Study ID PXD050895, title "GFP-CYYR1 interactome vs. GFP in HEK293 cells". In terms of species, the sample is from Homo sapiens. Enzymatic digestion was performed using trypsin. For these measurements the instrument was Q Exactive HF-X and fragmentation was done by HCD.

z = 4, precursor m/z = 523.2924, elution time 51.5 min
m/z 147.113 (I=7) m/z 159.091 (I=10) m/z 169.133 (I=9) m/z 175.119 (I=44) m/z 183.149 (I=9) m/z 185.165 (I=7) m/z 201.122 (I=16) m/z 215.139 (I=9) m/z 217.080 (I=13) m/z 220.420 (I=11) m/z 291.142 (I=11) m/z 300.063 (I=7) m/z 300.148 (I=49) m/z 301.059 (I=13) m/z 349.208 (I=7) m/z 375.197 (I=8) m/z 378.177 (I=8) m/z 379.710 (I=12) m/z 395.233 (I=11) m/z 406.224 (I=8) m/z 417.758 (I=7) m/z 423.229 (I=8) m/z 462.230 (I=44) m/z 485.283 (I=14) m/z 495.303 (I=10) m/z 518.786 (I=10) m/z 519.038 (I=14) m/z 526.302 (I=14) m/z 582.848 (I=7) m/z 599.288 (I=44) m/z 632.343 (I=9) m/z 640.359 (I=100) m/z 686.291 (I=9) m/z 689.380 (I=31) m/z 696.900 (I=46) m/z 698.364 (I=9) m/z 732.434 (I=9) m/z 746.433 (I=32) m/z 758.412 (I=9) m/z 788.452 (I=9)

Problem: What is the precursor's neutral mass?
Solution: The value is 2089.140 Da, the product of (m/z − 1.00728) and 4.

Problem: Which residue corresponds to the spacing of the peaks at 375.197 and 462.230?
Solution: A residue mass of 87.032, that of serine (S), matches the observed gap of 87.033.

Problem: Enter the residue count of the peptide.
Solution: 19 residues long.

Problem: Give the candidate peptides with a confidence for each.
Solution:
1. RLEAARPSAVLDLVHSAER: firm, 99%

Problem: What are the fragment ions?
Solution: b(12)(2+) (640.359), y(5)(2+) (300.148), b(13)(2+) (696.900), y(1) (175.119), y(5) (599.288), y(4) (462.230), b(14)(2+) (746.433), b(10)(2+) (526.302), parent-NH3(4+) (519.038), y(5)-H2O(2+) (291.142), parent-H2O(4+) (518.786), y(3) (375.197), y(7)(2+) (406.224), b(11)(2+) (582.848), b(6)(2+) (349.208)

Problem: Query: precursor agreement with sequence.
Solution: Computed m/z 523.2921, giving +0.6 ppm error.